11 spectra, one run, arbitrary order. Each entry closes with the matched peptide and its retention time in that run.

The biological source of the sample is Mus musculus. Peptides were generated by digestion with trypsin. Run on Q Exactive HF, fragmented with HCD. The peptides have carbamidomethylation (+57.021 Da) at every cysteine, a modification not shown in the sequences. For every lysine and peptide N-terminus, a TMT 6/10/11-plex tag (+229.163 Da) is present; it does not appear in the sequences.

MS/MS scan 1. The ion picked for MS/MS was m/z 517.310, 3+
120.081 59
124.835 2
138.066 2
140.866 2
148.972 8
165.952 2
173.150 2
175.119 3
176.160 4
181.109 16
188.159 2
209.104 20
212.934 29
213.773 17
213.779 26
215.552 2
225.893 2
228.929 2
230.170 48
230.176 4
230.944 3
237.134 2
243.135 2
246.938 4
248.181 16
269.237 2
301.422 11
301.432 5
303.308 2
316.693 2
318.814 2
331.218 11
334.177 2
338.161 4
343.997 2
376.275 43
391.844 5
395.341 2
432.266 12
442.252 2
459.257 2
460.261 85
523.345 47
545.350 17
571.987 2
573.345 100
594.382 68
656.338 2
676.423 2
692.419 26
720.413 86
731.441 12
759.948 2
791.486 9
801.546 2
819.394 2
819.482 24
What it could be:
* TELFVHAFK (0.99)
Fragment ions:
- y1 +K, 376.275
- y2 +F, 523.345
- y3 +A, 594.382
- y4 +H, 731.441
- b1 +T, 331.218
- b2 +E, 460.261
- b3 +L, 573.345
- b4 +F, 720.413
- b5 +V, 819.482
- b2-H2O, 442.252
- a2, 432.266
- a3, 545.350
- a4, 692.419
- a5, 791.486
- HA-CO internal, 181.109
- HA internal, 209.104
- VH internal, 237.134
- EL internal, 243.135
- immonium F, 120.081
- whole tag, 230.170
RT: 66.3 min

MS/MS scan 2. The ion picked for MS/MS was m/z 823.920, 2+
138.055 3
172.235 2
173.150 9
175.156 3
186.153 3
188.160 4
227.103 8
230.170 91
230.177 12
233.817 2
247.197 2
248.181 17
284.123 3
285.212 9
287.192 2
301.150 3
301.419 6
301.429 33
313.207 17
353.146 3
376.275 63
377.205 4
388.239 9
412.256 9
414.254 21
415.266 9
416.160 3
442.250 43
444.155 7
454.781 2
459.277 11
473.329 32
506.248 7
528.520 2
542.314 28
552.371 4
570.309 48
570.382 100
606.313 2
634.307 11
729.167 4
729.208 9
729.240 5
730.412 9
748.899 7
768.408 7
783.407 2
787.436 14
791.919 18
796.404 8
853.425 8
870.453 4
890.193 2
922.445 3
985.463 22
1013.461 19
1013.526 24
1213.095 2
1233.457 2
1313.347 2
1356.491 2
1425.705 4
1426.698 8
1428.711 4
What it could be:
* M[Oxidation]EQPEGCPPK (0.99)
Fragment ions:
- y1 +K, 376.275
- y2 +P, 473.329
- y3 +P, 570.382
- y4 +C, 730.412
- y5 +G, 787.436
- y7 +PE, 1013.526
- b1 +M[Oxidation], 377.205
- b2 +E, 506.248
- b3 +Q, 634.307
- y3-H2O, 552.371
- b2-CH4SO, 442.250
- b3-CH4SO, 570.309
- b5-CH4SO, 796.404
- b6-CH4SO, 853.425
- b7-CH4SO, 1013.461
- a3, 606.313
- precursor-CH4SO++, 791.919
- PEG internal, 284.123
- PEGC internal, 444.155
- whole tag, 230.170
RT: 24.2 min

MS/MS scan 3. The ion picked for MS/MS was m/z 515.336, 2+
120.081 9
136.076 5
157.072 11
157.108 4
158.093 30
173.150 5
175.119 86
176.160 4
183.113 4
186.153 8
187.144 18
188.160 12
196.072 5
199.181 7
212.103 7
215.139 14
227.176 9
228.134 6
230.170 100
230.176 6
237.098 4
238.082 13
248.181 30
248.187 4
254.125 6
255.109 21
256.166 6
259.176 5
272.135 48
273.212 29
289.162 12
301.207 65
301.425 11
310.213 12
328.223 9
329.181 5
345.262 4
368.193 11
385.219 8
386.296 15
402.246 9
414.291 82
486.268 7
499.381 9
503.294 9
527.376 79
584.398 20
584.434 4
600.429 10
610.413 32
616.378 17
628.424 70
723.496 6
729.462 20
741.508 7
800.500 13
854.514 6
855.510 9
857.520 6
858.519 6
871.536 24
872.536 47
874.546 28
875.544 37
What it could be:
* ALLTLNR (0.99)
Fragment ions:
- y1 +R, 175.119
- y2 +N, 289.162
- y3 +L, 402.246
- y4 +T, 503.294
- y5 +L, 616.378
- y6 +L, 729.462
- b1 +A, 301.207
- b2 +L, 414.291
- b3 +L, 527.376
- b4 +T, 628.424
- b5 +L, 741.508
- y1-H2O, 157.108
- y1-NH3, 158.093
- y2-NH3, 272.135
- y3-NH3, 385.219
- y4-NH3, 486.268
- b4-H2O, 610.413
- b5-H2O, 723.496
- a1, 273.212
- a2, 386.296
- a3, 499.381
- a4, 600.429
- LT-CO internal, 187.144
- LL-CO internal, 199.181
- LT internal, 215.139
- LL internal, 227.176
- LN internal, 228.134
- LLT-H2O internal, 310.213
- LLT internal, 328.223
- TLN internal, 329.181
- whole tag, 230.170
RT: 46.1 min

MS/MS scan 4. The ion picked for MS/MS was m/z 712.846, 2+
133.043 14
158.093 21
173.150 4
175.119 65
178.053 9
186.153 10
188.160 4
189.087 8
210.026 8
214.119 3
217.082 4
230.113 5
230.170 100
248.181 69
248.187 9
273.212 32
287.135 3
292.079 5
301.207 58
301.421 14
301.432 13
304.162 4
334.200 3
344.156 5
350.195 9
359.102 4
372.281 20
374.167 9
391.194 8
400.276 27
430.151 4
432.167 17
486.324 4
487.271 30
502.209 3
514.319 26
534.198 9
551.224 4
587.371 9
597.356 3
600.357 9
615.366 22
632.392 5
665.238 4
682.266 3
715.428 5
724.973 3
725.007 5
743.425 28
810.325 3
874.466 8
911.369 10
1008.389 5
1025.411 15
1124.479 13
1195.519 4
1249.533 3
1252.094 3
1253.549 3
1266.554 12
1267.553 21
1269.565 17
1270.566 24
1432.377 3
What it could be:
* AVNTQMCSER (0.99)
Fragment ions:
- y1 +R, 175.119
- y2 +E, 304.162
- y3 +S, 391.194
- y4 +C, 551.224
- y5 +M, 682.266
- y6 +Q, 810.325
- y7 +T, 911.369
- y8 +N, 1025.411
- y9 +V, 1124.479
- b1 +A, 301.207
- b2 +V, 400.276
- b3 +N, 514.319
- b4 +T, 615.366
- b5 +Q, 743.425
- b6 +M, 874.466
- y1-NH3, 158.093
- y2-NH3, 287.135
- y3-NH3, 374.167
- y4-NH3, 534.198
- y5-NH3, 665.238
- y8-NH3, 1008.389
- b4-H2O, 597.356
- a1, 273.212
- a2, 372.281
- a3, 486.324
- a4, 587.371
- a5, 715.428
- SE-CO internal, 189.087
- VN internal, 214.119
- SE internal, 217.082
- TQ internal, 230.113
- MC internal, 292.079
- NTQ internal, 344.156
- immonium C(cam), 133.043
- whole tag, 230.170
RT: 22.4 min

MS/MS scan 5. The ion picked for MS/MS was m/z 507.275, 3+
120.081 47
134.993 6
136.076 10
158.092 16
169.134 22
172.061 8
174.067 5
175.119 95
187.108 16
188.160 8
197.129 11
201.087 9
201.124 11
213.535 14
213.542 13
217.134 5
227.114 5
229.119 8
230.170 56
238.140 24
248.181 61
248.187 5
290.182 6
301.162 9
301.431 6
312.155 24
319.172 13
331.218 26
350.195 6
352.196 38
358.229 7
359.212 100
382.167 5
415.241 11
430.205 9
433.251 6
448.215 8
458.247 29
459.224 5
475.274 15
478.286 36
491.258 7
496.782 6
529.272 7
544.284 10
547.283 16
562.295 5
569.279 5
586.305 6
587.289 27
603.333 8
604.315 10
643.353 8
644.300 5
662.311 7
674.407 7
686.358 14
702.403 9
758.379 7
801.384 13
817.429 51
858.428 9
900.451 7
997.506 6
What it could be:
* EFPVDVEGSRR (0.99)
Fragment ions:
- y1 +R, 175.119
- y2 +R, 331.218
- y4 +GS, 475.274
- y4++, 238.140
- y5 +E, 604.315
- y6++ +V, 352.196
- b1 +E, 359.212
- b3 +FP, 603.333
- b4 +V, 702.403
- b5 +D, 817.429
- y1-NH3, 158.092
- y4-NH3, 458.247
- y5-H2O, 586.305
- y5-NH3, 587.289
- y6-NH3, 686.358
- y7-NH3, 801.384
- y8-NH3, 900.451
- y9-NH3, 997.506
- a2, 478.286
- a4, 674.407
- PV-CO internal, 169.134
- PV internal, 197.129
- VE-CO internal, 201.124
- VE internal, 229.119
- GSR internal, 301.162
- PVD internal, 312.155
- EGSR internal, 430.205
- FPVD internal, 459.224
- immonium F, 120.081
- whole tag, 230.170
RT: 37.4 min

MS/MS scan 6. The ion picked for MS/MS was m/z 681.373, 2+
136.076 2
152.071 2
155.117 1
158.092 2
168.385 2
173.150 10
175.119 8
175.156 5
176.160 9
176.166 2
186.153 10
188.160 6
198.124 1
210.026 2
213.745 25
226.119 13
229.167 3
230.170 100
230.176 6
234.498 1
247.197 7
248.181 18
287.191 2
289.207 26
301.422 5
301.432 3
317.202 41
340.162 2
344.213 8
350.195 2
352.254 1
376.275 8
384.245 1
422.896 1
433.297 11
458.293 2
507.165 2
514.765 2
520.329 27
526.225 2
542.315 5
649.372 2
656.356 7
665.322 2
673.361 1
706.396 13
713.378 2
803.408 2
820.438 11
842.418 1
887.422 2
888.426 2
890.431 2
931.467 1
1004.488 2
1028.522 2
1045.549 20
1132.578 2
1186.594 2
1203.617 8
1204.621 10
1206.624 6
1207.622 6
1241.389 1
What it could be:
* SPQNGESGK (0.90)
Fragment ions:
- y1 +K, 376.275
- y2 +G, 433.297
- y3 +S, 520.329
- y4 +E, 649.372
- y5 +G, 706.396
- y6 +N, 820.438
- y8 +PQ, 1045.549
- b1 +S, 317.202
- b3 +PQ, 542.315
- b4 +N, 656.356
- b5 +G, 713.378
- b6 +E, 842.418
- y6-NH3, 803.408
- y7-NH3, 931.467
- y8-NH3, 1028.522
- y8-NH3++, 514.765
- a1, 289.207
- PQN internal, 340.162
- PQNGE internal, 526.225
- whole tag, 230.170
RT: 17.8 min

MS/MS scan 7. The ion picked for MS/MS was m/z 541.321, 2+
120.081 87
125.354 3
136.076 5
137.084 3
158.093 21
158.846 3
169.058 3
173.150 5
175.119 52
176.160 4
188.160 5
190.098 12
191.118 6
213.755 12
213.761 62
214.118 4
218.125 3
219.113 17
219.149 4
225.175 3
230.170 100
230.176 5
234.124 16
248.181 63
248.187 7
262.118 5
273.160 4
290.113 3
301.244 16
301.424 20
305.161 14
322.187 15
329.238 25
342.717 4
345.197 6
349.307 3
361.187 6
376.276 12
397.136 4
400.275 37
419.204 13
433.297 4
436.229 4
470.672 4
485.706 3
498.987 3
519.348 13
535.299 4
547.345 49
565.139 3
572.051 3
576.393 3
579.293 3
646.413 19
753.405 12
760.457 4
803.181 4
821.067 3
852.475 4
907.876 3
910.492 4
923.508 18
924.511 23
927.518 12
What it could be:
* VAFVNFR (0.99)
Fragment ions:
- y1 +R, 175.119
- y2 +F, 322.187
- y3 +N, 436.229
- y4 +V, 535.299
- y6 +AF, 753.405
- b1 +V, 329.238
- b2 +A, 400.275
- b3 +F, 547.345
- b4 +V, 646.413
- b5 +N, 760.457
- y1-NH3, 158.093
- y2-NH3, 305.161
- y3-NH3, 419.204
- a1, 301.244
- a3, 519.348
- AF-CO internal, 191.118
- VN internal, 214.118
- AF internal, 219.113
- NF-CO internal, 234.124
- NF internal, 262.118
- FVN internal, 361.187
- immonium F, 120.081
- whole tag, 230.170
RT: 58.9 min

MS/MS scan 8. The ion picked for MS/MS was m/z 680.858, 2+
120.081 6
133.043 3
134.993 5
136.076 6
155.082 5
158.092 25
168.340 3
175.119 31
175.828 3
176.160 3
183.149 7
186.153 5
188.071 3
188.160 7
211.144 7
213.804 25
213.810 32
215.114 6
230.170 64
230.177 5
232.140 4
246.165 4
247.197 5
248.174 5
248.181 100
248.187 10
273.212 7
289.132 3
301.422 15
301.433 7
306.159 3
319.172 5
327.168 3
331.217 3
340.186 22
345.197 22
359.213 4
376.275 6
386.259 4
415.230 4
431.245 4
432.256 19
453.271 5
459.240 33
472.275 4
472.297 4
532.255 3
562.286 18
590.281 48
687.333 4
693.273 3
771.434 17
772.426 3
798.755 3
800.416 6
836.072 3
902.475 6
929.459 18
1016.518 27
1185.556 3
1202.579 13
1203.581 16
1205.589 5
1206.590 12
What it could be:
* DNMPLELSGR (0.99)
Fragment ions:
- y1 +R, 175.119
- y2 +G, 232.140
- y3 +S, 319.172
- y4 +L, 432.256
- y7 +PLE, 771.434
- y8 +M, 902.475
- y9 +N, 1016.518
- b1 +D, 345.197
- b2 +N, 459.240
- b3 +M, 590.281
- b4 +P, 687.333
- b5 +L, 800.416
- b6 +E, 929.459
- y1-NH3, 158.092
- y2-NH3, 215.114
- y4-NH3, 415.230
- a2, 431.245
- a3, 562.286
- a5, 772.426
- PLE internal, 340.186
- PLEL internal, 453.271
- whole tag, 230.170
RT: 45.4 min

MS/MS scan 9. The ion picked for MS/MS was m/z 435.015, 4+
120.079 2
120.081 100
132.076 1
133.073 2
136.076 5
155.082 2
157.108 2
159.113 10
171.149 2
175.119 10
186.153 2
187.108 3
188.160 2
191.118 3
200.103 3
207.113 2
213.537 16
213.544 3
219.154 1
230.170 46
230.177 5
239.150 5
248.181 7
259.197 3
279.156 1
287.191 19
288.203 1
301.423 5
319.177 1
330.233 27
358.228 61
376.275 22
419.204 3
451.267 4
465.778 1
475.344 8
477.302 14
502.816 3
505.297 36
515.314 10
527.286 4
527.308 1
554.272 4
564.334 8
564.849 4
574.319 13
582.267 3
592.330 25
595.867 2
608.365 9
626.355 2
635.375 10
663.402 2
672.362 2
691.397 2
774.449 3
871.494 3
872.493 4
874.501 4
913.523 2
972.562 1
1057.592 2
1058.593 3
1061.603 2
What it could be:
* GAFSVVRRCVK (0.99)
Fragment ions:
- y1 +K, 376.275
- y2 +V, 475.344
- y3 +C, 635.375
- b1 +G, 287.191
- b2 +A, 358.228
- b3 +F, 505.297
- b4 +S, 592.330
- b5 +V, 691.397
- y4-NH3, 774.449
- y5-NH3++, 465.778
- y6-NH3++, 515.314
- y7-NH3++, 564.849
- y8-NH3++, 608.365
- b4-H2O, 574.319
- a1, 259.197
- a2, 330.233
- a3, 477.302
- a4, 564.334
- a5, 663.402
- SV-CO internal, 159.113
- SV internal, 187.108
- immonium F, 120.081
- whole tag, 230.170
RT: 34.9 min

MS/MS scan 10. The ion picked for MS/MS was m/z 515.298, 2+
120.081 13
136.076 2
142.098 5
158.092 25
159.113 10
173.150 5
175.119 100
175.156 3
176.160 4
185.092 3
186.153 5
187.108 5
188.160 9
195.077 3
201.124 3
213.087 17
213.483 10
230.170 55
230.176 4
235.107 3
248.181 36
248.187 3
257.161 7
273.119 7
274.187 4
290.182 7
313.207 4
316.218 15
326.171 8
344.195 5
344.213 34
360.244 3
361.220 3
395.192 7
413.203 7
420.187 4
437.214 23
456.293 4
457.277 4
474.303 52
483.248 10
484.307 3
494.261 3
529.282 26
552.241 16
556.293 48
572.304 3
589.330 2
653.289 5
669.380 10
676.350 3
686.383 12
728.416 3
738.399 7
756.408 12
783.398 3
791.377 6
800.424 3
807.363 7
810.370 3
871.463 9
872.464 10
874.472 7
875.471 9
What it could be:
* NPDLSVR (0.99)
Fragment ions:
- y1 +R, 175.119
- y2 +V, 274.187
- y3 +S, 361.220
- y4 +L, 474.303
- y5 +D, 589.330
- y6 +P, 686.383
- b1 +N, 344.213
- b3 +PD, 556.293
- b4 +L, 669.380
- b5 +S, 756.408
- y1-NH3, 158.092
- y2-NH3, 257.161
- y3-NH3, 344.195
- y4-H2O, 456.293
- y4-NH3, 457.277
- y5-NH3, 572.304
- b5-H2O, 738.399
- a1, 316.218
- a5, 728.416
- SV-CO internal, 159.113
- PD-CO internal, 185.092
- SV internal, 187.108
- LS internal, 201.124
- PD internal, 213.087
- PDL internal, 326.171
- PDLS internal, 413.203
- whole tag, 230.170
RT: 26.8 min

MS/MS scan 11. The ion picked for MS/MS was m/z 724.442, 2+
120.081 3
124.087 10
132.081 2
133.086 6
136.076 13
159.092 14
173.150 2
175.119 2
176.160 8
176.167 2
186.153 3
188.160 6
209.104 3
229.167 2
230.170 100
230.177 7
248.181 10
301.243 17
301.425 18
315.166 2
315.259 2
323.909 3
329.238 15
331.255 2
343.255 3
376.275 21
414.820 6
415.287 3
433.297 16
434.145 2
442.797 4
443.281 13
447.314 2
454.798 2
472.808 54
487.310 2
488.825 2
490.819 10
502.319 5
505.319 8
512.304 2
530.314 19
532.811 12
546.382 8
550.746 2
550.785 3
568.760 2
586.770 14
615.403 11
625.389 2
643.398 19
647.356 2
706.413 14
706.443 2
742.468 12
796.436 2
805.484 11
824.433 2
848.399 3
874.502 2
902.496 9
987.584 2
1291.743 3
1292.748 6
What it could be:
* VNSLVCLGK (0.99)
Fragment ions:
- y1 +K, 376.275
- y2 +G, 433.297
- y3 +L, 546.382
- y4 +C, 706.413
- y5 +V, 805.484
- b1 +V, 329.238
- b2 +N, 443.281
- b3 +S, 530.314
- b4 +L, 643.398
- b5 +V, 742.468
- b6 +C, 902.496
- y7-H2O, 987.584
- b3-H2O, 512.304
- b4-H2O, 625.389
- a1, 301.243
- a2, 415.287
- a3, 502.319
- a4, 615.403
- a6, 874.502
- NSL internal, 315.166
- whole tag, 230.170
RT: 64.9 min